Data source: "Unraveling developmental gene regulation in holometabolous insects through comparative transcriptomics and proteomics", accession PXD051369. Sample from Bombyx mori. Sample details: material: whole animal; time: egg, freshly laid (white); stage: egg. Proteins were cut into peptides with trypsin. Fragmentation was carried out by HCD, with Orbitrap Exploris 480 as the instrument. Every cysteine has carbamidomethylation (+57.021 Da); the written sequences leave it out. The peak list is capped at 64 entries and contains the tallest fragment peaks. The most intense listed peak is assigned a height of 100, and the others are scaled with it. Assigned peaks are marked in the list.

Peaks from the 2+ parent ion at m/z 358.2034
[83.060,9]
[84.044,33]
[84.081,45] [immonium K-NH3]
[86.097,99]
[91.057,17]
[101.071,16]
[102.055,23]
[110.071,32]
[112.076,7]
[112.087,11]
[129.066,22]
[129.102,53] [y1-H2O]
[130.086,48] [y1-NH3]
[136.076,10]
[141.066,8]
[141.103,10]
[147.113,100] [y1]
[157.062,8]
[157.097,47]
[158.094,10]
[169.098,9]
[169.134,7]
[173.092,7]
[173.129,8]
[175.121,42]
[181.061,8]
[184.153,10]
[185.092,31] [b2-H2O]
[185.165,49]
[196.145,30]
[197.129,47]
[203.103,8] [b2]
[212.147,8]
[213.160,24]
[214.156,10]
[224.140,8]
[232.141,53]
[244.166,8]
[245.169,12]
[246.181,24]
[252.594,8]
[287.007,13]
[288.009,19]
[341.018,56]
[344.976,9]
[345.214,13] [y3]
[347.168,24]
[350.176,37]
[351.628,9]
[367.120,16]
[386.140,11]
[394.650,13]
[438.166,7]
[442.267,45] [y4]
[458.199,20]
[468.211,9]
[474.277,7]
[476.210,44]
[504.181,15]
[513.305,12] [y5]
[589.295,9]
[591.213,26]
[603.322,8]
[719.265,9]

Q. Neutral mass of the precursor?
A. It is 714.392 Da, since (m/z − 1.00728) × 2 gives that value.

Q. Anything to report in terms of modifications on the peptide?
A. Nope.

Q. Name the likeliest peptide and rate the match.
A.
  TTAPPTK (prob. 95%)

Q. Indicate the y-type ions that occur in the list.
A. y1, y3, y4 and y5.

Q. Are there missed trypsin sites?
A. None were missed.